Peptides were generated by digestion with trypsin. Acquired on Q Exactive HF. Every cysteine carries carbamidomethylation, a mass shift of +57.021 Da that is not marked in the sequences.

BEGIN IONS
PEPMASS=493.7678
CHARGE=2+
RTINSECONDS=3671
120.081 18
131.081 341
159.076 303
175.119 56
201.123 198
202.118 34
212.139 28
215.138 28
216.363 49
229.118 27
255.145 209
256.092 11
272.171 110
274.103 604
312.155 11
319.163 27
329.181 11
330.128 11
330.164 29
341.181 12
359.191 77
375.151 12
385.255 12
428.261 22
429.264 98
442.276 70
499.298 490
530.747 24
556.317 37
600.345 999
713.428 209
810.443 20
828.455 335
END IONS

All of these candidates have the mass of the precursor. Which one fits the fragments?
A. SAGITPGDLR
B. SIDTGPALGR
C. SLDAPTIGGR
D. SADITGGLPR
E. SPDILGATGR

D (SADITGGLPR). Matched b and y ions per candidate: 4 for A, 2 for B, 3 for C, 10 for D and 1 for E.

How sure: 99%
What each peak is: 131.08 -> a2+ | 159.08 -> b2+ | 175.12 -> y1+ | 201.12 -> int DI-CO | 215.14 -> int IT | 229.12 -> int DI | 255.15 -> y2-NH3+ | 256.09 -> b3-H2O+ | 272.17 -> y2+ | 274.10 -> b3+ | 312.16 -> int DIT-H2O | 329.18 -> int ITGG | 330.16 -> int DIT | 385.26 -> y3+ | 442.28 -> y4+ | 499.30 -> y5+ | 600.35 -> y6+ | 713.43 -> y7+ | 810.44 -> y8-H2O+ | 828.46 -> y8+